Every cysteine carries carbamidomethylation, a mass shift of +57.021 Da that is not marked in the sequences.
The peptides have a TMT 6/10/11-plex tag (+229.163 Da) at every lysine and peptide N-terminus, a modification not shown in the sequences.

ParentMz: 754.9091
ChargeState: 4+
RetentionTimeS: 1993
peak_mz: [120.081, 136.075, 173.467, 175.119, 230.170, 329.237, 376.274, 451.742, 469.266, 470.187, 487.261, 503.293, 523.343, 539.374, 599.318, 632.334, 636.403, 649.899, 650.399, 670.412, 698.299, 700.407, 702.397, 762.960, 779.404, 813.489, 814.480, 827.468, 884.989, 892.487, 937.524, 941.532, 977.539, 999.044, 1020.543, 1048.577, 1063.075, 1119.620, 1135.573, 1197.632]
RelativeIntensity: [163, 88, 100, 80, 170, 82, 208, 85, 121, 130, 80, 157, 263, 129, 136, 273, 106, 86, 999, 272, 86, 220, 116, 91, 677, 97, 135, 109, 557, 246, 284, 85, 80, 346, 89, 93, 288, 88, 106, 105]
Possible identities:
1. VIEEIEKPQEDIDQLFEQTVR	almost certain
Molecular formula: C128[13C]8H220N30[15N]2O44
Calculated mass: 3015.6170 Da
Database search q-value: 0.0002
Source protein: Chitin synthase (CTHT_0051660, G0SDG1)
Residues: 785-805
Taxon: Chaetomium thermophilum
Matched peaks: F immonium 120.081; y1 175.119; cleaved tag 230.170; b1 329.237; internal-PQED 470.187; y4 503.293; y5 632.334; b7 2+ 650.399; internal-PQEDID 698.299; b4 700.407; b9 2+ 762.960; y6 779.404; b5 813.489; b10 2+ 827.468; b11 2+ 884.989; y7 892.487; b12 2+ 941.532; b13 2+ 999.044; y8 1020.543; b14 2+ 1063.075; b15 2+ 1119.620; y9 1135.573

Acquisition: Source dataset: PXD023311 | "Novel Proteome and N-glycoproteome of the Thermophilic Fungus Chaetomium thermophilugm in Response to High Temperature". Taxonomy: Thermochaetoides thermophila. Sample details: strain: CGMCC 3.17990; material: mycelium; medium: CCM medium; time: 3 days growth; temperature: 30, 50 and 55 °C mixed in one TMT set; fraction: 9. Enzymatic digestion was performed using trypsin. How were the spectra acquired? On Q Exactive Plus, using HCD.